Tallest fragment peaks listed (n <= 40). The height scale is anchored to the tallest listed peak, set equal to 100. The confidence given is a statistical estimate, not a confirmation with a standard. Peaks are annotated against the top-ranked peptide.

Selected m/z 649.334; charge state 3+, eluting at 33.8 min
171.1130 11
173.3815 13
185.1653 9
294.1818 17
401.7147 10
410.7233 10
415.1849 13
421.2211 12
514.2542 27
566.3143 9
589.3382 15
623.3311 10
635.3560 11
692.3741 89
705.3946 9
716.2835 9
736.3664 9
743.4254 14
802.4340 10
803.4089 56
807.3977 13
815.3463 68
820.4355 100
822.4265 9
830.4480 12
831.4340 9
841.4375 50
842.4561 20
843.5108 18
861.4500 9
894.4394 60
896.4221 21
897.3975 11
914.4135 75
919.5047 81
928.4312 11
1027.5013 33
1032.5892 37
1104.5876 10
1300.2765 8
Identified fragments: b(2)+ = 171.1130, y(2)+ = 294.1818, y(7)++ = 410.7233, b(4)+ = 415.1849, b(5)+ = 514.2542, y(5)+ = 635.3560, y(6)+ = 692.3741, y(7)-NH3+ = 803.4089, b(8)+ = 815.3463, y(7)+ = 820.4355, b(9)+ = 914.4135, y(8)+ = 919.5047, b(10)+ = 1027.5013, y(9)+ = 1032.5892
Call: VAEDVDGEVLVQGNQVFK
Posterior probability: 99%
Molecular formula: C85H136N22O30; Calculated mass: 1944.9793 Da; Intensity explained: 62%; Bonds covered: 10 of 17; Source protein: Long-chain-fatty-acid--CoA ligase (FEAC_01680, A0A0D8FYC7); Stretches of unproven order: V1-A2, E3-D4, D6-E8, N14-V16, F17-K18
Likely co-fragmented peptide: AFPHIFQPLSAM(+15.99)NSQIK, 3+, precursor 649.00. Ions: b(5)+ = 566.3143, y(6)+ = 736.3664, b(7)+ = 841.4375, y(8)+ = 894.4394

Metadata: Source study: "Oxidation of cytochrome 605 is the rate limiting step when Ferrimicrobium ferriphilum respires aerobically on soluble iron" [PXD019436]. Species: Ferrimicrobium acidiphilum DSM 19497. Sample details: strain: DSM 19497; material: cells. Digestion of the proteins employed trypsin. The fragmentation method was HCD, and the measurements were made on Orbitrap Fusion.